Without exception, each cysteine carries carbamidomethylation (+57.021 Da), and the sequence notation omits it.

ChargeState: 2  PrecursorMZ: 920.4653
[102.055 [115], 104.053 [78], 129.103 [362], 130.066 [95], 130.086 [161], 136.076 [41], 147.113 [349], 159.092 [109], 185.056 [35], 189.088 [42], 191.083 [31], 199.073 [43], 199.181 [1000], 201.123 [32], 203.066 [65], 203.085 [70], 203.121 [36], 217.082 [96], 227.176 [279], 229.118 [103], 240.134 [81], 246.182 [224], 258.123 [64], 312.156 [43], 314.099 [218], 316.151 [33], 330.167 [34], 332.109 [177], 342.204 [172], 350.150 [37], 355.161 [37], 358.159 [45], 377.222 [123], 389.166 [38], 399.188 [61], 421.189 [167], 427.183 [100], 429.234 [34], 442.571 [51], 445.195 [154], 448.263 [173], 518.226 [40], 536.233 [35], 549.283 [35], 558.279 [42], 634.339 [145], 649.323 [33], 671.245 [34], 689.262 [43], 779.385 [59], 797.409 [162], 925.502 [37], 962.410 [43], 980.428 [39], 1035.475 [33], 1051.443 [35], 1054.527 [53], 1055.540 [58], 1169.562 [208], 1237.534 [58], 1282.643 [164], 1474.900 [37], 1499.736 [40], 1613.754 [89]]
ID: IIDSEIDEKYWAMVK - 0.99
Modified residues: none; Calculated mass: 1838.9124 Da; Precursor mass error: +2.0 ppm; Matched intensity: 85%; Observed mass: 1838.916 Da; Order not fixed by the main ion series: none
Marked peaks: 102.06 is Imm-E | 104.05 is Imm-M | 129.10 is y(1)-H2O | 130.09 is y(1)-NH3 | 136.08 is Imm-Y | 147.11 is y(1) | 159.09 is Imm-W | 185.06 is internal-DS-H2O | 189.09 is internal-SE-CO | 199.07 is internal-SE-H2O | 199.18 is a(2) | 201.12 is internal-ID-CO | 203.07 is internal-DS | 203.09 is internal-AM | 217.08 is internal-SE | 227.18 is b(2) | 229.12 is internal-ID | 246.18 is y(2) | 258.12 is internal-WA | 312.16 is internal-SEI-H2O | 314.10 is internal-DSE-H2O | 316.15 is internal-IDS | 330.17 is internal-SEI | 332.11 is internal-DSE | 342.20 is b(3) | 350.15 is internal-YW | 358.16 is internal-EID | 377.22 is y(3) | 389.17 is internal-WAM | 421.19 is internal-YWA | 429.23 is b(4) | 445.20 is internal-IDSE | 448.26 is y(4) | 536.23 is internal-DEKY | 549.28 is internal-KYWA | 558.28 is b(5) | 634.34 is y(5) | 797.41 is y(6) | 925.50 is y(7) | 1054.53 is y(8) | 1055.54 is y(8) iso1 | 1169.56 is y(9) | 1282.64 is y(10) | 1613.75 is y(13)

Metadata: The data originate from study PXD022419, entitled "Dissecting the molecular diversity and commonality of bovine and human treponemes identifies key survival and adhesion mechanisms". Experimental condition: material: cell pellet. Digestion: trypsin. Measured on Q Exactive.